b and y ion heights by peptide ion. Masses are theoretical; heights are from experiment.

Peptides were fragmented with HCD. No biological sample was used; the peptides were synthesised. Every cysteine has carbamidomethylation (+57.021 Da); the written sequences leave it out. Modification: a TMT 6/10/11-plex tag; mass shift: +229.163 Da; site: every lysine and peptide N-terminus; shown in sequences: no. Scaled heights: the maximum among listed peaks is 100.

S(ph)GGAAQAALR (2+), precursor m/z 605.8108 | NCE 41
* 175.119 = 100 "y1"
* 288.203 = 8 "y2"
* 359.240 = 6 "y3"
* 397.169 = 6 "b1"
* 430.277 = 10 "y4"
* 558.336 = 7 "y5"
* 582.249 = 23 "b4"
* 629.373 = 11 "y6"
* 653.286 = 10 "b5"
* 700.410 = 4 "y7"
* 757.432 = 6 "y8"
* 781.344 = 7 "b6"
* 814.453 = 16 "y9"
* 852.381 = 4 "b7"

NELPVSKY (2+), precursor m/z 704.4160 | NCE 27
* 344.213 = 10 "b1"
* 411.750 = 1 "y5^2"
* 473.256 = 46 "b2"
* 539.339 = 5 "y2"
* 586.340 = 73 "b3"
* 613.879 = 29 "b7^2"
* 626.371 = 18 "y3"
* 683.393 = 5 "b4"
* 725.440 = 3 "y4"
* 782.461 = 9 "b5"
* 822.492 = 100 "y5"
* 869.493 = 3 "b6"
* 935.576 = 28 "y6"
* 1064.619 = 10 "y7"

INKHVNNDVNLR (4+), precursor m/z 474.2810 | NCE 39
* 175.119 = 30 "y1"
* 288.203 = 7 "y2"
* 317.876 = 3 "b4^3"
* 343.254 = 15 "b1"
* 350.899 = 1 "b5^3"
* 388.913 = 4 "b6^3"
* 402.246 = 17 "y3"
* 407.781 = 100 "b3^2"
* 426.928 = 1 "b7^3"
* 457.297 = 15 "b2"
* 465.270 = 3 "b8^3"
* 476.311 = 48 "b4^2"
* 501.314 = 28 "y4"
* 525.845 = 3 "b5^2"
* 582.866 = 2 "b6^2"
* 616.341 = 9 "y5"
* 730.384 = 10 "y6"
* 844.427 = 13 "y7"
* 943.496 = 3 "y8"

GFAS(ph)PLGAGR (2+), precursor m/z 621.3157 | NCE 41
* 175.119 = 100 "y1"
* 232.140 = 17 "y2"
* 287.192 = 79 "b1"
* 303.178 = 14 "y3"
* 360.199 = 36 "y4"
* 434.260 = 87 "b2"
* 473.283 = 6 "y5"
* 505.297 = 42 "b3"
* 570.336 = 75 "y6"

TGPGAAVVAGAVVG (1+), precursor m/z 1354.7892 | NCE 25
* 331.218 = 4 "b1"
* 388.239 = 5 "b2"
* 542.314 = 4 "b4"
* 613.351 = 15 "b5"
* 684.388 = 26 "b6"
* 783.456 = 58 "b7"
* 882.525 = 84 "b8"
* 953.562 = 65 "b9"
* 967.557 = 5 "y12"
* 1010.583 = 24 "b10"
* 1024.579 = 13 "y13"
* 1081.620 = 61 "b11"
* 1180.689 = 100 "b12"
* 1279.757 = 91 "b13"

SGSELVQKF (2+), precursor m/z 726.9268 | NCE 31
* 317.202 = 17 "b1"
* 374.224 = 9 "b2"
* 461.256 = 11 "b3"
* 523.344 = 31 "y2"
* 590.298 = 44 "b4"
* 644.387 = 100 "b8^2"
* 651.403 = 50 "y3"
* 703.382 = 51 "b5"
* 750.471 = 32 "y4"
* 802.451 = 56 "b6"
* 863.555 = 28 "y5"
* 930.509 = 33 "b7"
* 992.598 = 9 "y6"
* 1079.630 = 8 "y7"
* 1136.651 = 24 "y8"

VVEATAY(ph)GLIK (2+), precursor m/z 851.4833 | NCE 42
* 329.239 = 78 "b1"
* 376.276 = 100 "y1"
* 428.307 = 34 "b2"
* 489.360 = 47 "y2"
* 557.350 = 46 "b3"
* 602.444 = 6 "y3"
* 628.387 = 22 "b4"
* 659.465 = 16 "y4"
* 729.434 = 17 "b5"
* 800.472 = 10 "b6"
* 902.495 = 3 "y5"
* 973.532 = 4 "y6"
* 1043.501 = 3 "b7"
* 1074.580 = 4 "y7"
* 1100.523 = 5 "b8"
* 1145.617 = 2 "y8"
* 1213.607 = 4 "b9"
* 1326.691 = 2 "b10"
* 1373.728 = 2 "y10"

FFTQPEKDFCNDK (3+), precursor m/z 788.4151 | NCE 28
* 376.276 = 78 "y1"
* 377.239 = 30 "b1"
* 491.303 = 5 "y2"
* 524.307 = 15 "b2"
* 605.346 = 8 "y3"
* 625.355 = 10 "b3"
* 668.887 = 15 "b7^2"
* 692.868 = 32 "y7^2"
* 726.400 = 100 "b8^2"
* 753.413 = 34 "b4"
* 765.376 = 16 "y4"
* 799.935 = 14 "b9^2"
* 805.916 = 75 "y9^2"
* 869.945 = 10 "y10^2"
* 879.950 = 10 "b10^2"
* 912.445 = 34 "y5"
* 920.469 = 17 "y11^2"
* 936.971 = 4 "b11^2"
* 979.509 = 9 "b6"
* 994.003 = 27 "y12^2"
* 994.485 = 64 "b12^2"
* 1027.472 = 7 "y6"

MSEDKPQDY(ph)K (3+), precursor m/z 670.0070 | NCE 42
* 361.211 = 33 "b1"
* 376.276 = 29 "y1"
* 448.243 = 14 "b2"
* 480.225 = 4 "y5^2"
* 525.289 = 23 "b5^2"
* 573.815 = 3 "b6^2"
* 577.285 = 19 "b3"
* 619.305 = 35 "y2"
* 637.844 = 5 "b7^2"
* 658.854 = 11 "y6^2"
* 692.312 = 100 "b4"
* 695.358 = 31 "b8^2"
* 716.368 = 2 "y7^2"
* 734.332 = 14 "y3"
* 824.405 = 3 "y9^2"
* 959.444 = 26 "y5"
* 1049.570 = 2 "b5"

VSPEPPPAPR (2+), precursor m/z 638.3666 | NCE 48
* 175.119 = 16 "y1"
* 269.161 = 3 "y5^2"
* 272.172 = 24 "y2"
* 317.687 = 2 "y6^2"
* 329.239 = 49 "b1"
* 343.209 = 3 "y3"
* 416.271 = 44 "b2"
* 440.262 = 18 "y4"
* 513.323 = 2 "b3"
* 537.314 = 23 "y5"
* 634.367 = 100 "y6"
* 642.366 = 70 "b4"
* 739.419 = 4 "b5"
* 763.410 = 1 "y7"
* 860.462 = 5 "y8"
* 947.495 = 6 "y9"

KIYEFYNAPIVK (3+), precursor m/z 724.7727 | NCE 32
* 294.218 = 3 "b1^2"
* 343.244 = 23 "y4^2"
* 350.760 = 5 "b2^2"
* 376.276 = 23 "y1"
* 378.763 = 2 "y5^2"
* 432.291 = 6 "b3^2"
* 475.344 = 37 "y2"
* 496.813 = 31 "b4^2"
* 570.347 = 40 "b5^2"
* 587.428 = 4 "b1"
* 588.428 = 14 "y3"
* 651.879 = 41 "b6^2"
* 685.481 = 92 "y4"
* 700.512 = 2 "b2"
* 708.900 = 100 "b7^2"
* 744.419 = 73 "b8^2"
* 756.518 = 16 "y5"
* 792.945 = 2 "b9^2"
* 793.445 = 1 "y11^2"
* 849.487 = 5 "b10^2"
* 863.576 = 2 "b3"
* 870.561 = 13 "y6"
* 899.021 = 1 "b11^2"
* 992.618 = 6 "b4"
* 1033.624 = 5 "y7"
* 1139.687 = 6 "b5"
* 1180.693 = 3 "y8"
* 1302.750 = 4 "b6"
* 1416.793 = 7 "b7"
* 1487.830 = 8 "b8"

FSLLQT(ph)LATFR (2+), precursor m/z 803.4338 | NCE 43
* 175.119 = 74 "y1"
* 322.187 = 21 "y2"
* 377.239 = 56 "b1"
* 423.235 = 13 "y3"
* 464.271 = 79 "b2"
* 494.272 = 11 "y4"
* 577.355 = 100 "b3"
* 607.356 = 28 "y5"
* 690.439 = 65 "b4"